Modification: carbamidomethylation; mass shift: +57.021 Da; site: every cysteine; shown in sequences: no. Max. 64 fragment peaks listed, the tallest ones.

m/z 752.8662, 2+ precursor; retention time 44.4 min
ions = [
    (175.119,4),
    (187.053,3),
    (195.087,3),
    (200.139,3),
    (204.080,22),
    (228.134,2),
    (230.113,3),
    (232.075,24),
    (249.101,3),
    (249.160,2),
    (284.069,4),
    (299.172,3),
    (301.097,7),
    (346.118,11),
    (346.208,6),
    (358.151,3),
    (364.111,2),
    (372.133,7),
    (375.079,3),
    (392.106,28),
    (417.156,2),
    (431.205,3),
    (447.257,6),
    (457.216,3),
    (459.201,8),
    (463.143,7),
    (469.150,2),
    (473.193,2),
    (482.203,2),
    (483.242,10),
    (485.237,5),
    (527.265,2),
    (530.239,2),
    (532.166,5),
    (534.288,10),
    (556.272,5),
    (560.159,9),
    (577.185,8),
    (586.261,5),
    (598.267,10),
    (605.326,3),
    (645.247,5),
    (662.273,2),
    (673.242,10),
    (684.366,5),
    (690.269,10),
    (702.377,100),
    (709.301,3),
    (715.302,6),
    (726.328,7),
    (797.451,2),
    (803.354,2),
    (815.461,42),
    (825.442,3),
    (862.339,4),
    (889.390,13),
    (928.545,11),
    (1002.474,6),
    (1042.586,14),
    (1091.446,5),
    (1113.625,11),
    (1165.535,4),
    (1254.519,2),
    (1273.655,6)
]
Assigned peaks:
y2-H2O+: 200.139
a2+: 204.080
int(NI): 228.134
int(TGA): 230.113
b2+: 232.075
int(ANI): 299.172
int(CAN): 346.118
y4+: 346.208
a3+: 364.111
b3+: 392.106
int(ACAN): 417.156
y5+: 447.257
int(CANI): 459.201
b4+: 463.143
int(PASTGA): 485.237
y6+: 534.288
b5-NH3+: 560.159
b5+: 577.185
y7+: 605.326
a6+: 662.273
b6-NH3+: 673.242
y8-H2O+: 684.366
b6+: 690.269
y8+: 702.377
y9-H2O+: 797.451
b7+: 803.354
y9+: 815.461
y10+: 928.545
y11+: 1042.586
y12+: 1113.625
y13+: 1273.655
What it could be:
1. CACANIIPASTGAAK (0.99)
Mods: only the fixed ones | Elemental formula: C61H105N19O21S2 | Mass error: +0.3 ppm | Share of listed intensity explained: 72% | Cleavages seen: 10 of 14 | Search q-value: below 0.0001 | Protein: Glyceraldehyde-3-phosphate dehydrogenase (EHI_008200, C4LVR9) | Location: 200-214 | Organism: Entamoeba histolytica | Precursor neutral mass: 1503.718 Da

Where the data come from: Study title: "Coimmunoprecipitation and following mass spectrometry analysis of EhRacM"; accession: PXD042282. The sample was obtained from Entamoeba histolytica HM-1:IMSS. Cleaved with trypsin. Instrument used: Orbitrap Fusion Lumos.